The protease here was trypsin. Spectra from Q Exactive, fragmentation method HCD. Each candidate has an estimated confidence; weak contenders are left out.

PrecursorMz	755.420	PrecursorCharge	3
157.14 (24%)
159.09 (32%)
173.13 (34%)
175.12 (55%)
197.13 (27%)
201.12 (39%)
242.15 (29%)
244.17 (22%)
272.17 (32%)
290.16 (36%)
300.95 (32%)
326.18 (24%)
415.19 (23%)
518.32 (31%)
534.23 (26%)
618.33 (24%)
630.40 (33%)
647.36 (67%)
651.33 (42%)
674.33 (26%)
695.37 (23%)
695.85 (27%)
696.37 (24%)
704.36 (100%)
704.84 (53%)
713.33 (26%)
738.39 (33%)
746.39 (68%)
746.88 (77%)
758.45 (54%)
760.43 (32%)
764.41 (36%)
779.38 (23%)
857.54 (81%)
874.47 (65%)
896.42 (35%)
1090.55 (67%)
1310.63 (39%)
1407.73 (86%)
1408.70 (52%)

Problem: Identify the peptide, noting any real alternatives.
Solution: KQFLLQVPGYSENLELMVR (confidence 99%)

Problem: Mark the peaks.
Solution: 175.12 is y1+ | 518.32 is y4+ | 647.36 is y5+ | 760.43 is y6+ | 874.47 is y7+ | 1090.55 is y9+ | 1310.63 is y11+ | 630.40 is b5+ | 758.45 is b6+ | 857.54 is b7+ | 695.85 is y12-NH3++

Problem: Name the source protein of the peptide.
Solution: BTB/POZ domain-containing protein KCTD14 (KCTD14, Q9BQ13), residues 136 to 154.

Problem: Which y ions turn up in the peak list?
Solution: y1, y4, y5, y6, y7, y9 and y11.

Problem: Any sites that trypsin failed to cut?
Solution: 1 skipped, after K1.